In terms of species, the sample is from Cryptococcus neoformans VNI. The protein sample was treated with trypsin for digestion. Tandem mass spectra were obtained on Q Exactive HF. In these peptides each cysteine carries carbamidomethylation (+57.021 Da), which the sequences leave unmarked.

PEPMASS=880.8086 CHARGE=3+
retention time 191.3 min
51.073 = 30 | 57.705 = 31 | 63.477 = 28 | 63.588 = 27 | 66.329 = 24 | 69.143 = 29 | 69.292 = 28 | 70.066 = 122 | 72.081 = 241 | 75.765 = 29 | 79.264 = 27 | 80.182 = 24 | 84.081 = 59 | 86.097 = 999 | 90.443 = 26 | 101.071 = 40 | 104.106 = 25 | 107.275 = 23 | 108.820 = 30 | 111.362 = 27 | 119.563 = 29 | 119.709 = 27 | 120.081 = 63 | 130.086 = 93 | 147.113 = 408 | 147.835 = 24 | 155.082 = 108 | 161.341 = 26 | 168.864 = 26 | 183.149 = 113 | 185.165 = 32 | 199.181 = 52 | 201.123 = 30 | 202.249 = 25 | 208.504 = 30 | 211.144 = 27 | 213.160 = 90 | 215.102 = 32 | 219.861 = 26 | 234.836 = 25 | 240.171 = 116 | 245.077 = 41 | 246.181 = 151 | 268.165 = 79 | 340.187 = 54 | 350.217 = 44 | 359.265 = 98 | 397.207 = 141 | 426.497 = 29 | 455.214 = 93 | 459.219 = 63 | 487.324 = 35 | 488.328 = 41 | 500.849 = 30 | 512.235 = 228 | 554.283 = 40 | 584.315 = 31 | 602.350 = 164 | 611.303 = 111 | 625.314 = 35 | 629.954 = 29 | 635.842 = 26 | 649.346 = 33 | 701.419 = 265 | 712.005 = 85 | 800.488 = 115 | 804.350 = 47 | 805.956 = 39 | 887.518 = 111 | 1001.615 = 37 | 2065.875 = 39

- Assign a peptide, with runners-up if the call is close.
  ERDSTSQLIGPIEDVISVVDQLVK, very high

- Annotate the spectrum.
  86.097 (imm L/I); 147.113 (y1); 701.419 (y6); 72.081 (imm V); 602.350 (y5); 246.181 (y2); 397.207 (GPIE internal); 70.066 (imm P); 800.488 (y7); 183.149 (PI-CO internal); 887.518 (y8); 155.082 (GP internal); 359.265 (y3); 130.086 (y1-NH3); 455.214 (PIED internal); 213.160 (VI internal); 268.165 (IGP internal); 459.219 (b8 2+); 84.081 (imm K-NH3); 340.187 (PIE internal); 804.350 (b7); 245.077 (ED internal); 554.283 (PIEDV internal); 101.071 (imm Q); 805.956 (y15 2+); 487.324 (y4); 649.346 (b12 2+); 215.102 (DV internal); 185.165 (VI-CO internal); 201.123 (IS internal); 211.144 (PI internal)

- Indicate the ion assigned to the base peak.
  Ion imm L/I is the peak at m/z 86.097: the immonium ion of leucine or isoleucine.

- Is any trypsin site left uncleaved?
  The sequence shows 1: after R2.